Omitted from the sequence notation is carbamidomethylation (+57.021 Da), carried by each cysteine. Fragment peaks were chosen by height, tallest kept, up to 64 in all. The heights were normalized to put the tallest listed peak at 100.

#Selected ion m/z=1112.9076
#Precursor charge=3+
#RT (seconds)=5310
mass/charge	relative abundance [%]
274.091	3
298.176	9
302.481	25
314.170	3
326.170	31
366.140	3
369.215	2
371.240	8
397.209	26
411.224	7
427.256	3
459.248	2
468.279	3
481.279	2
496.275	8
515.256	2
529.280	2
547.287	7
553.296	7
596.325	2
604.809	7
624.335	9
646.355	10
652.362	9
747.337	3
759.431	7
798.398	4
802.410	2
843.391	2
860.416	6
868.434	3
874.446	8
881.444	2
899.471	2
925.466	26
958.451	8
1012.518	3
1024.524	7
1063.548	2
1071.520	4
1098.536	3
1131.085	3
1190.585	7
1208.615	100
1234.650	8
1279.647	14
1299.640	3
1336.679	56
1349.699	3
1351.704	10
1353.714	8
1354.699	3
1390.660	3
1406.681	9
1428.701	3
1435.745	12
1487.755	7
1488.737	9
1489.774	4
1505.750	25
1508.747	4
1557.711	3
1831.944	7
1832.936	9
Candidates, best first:
- FGSALAVLDFNVDGVPDLAVGAPSVGSEQLTYK	99%
Molecular formula: C151H234N36O49
Precursor mass error: +2.5 ppm
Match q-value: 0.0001
Protein: Phosphatidylinositol-glycan-specific phospholipase D (GPLD1, P80108)
Residues whose order the peaks leave open: F1-A4, L5-A6, D9-V12, P16-A19, P23-S24, S27-E28, Q29-L30, T31-K33
Ions assigned: 326.170: int(PDL), 397.209: int(PDLA), 411.224: y3, 496.275: int(PDLAV), 529.280: b6-H2O, 547.287: b6, 553.296: int(PDLAVG), 604.809: y11++, 646.355: b7, 652.362: y5, 759.431: b8, 868.434: y7, 925.466: y8, 1024.524: y9, 1190.585: y11-H2O, 1208.615: y11, 1234.650: b12, 1279.647: y12, 1336.679: y13, 1349.699: b13, 1406.681: b14, 1435.745: y14, 1487.755: y29++, 1488.737: b15-NH3, 1489.774: y15-NH3, 1505.750: b15, 1831.944: y18, 1832.936: y18 isotope

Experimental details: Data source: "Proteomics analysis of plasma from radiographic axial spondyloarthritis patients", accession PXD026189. Organism(s): Homo sapiens. Sample conditions: material: depleted plasma; treatment: adalimumab; clinical group: axial spondyloarthritis, responder. The digest was prepared with trypsin. The instrument was Q Exactive HF.